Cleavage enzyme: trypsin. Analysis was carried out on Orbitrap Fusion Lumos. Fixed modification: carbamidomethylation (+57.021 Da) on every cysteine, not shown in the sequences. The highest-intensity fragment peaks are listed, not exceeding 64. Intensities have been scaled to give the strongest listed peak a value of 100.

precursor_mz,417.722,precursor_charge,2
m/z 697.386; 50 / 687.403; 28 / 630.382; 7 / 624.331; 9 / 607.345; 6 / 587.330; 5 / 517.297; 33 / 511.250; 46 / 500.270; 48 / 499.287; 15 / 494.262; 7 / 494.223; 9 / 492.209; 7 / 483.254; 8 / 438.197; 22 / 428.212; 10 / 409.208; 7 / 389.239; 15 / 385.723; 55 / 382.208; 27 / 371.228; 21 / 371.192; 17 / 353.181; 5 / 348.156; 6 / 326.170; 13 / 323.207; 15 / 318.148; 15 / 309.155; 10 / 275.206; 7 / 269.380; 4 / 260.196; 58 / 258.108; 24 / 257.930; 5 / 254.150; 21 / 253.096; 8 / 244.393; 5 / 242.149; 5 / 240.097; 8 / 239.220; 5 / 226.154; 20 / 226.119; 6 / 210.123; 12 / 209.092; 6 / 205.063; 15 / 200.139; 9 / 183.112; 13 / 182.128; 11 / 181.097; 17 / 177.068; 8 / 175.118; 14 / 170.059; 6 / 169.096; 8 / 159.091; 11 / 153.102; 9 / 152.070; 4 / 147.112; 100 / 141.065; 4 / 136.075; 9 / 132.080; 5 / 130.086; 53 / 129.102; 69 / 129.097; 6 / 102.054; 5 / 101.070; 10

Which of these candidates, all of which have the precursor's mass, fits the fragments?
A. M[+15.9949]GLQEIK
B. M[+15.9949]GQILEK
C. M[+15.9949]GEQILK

A

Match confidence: 0.99
Explained peaks: 147.112: y1+, 129.102: y1-H2O+, 260.196: y2+, 385.723: parent-CH4SO++, 130.086: y1-NH3+, 500.270: y4-NH3+, 511.250: b5-CH4SO+, 517.297: y4+, 687.403: y6+, 382.208: b4-CH4SO+, 254.150: b3-CH4SO+, 371.228: y3-H2O+, 371.192: internal LQE, 499.287: y4-H2O+, 318.148: b3+, 389.239: y3+, 205.063: b2+, 428.212: internal GLQE, 101.070: imm(Q), 624.331: b6-CH4SO+, 177.068: a2+, 630.382: y5+, 409.208: parent-NH3++, 353.181: internal LQE-H2O, 102.054: imm(E), 141.065: b2-CH4SO+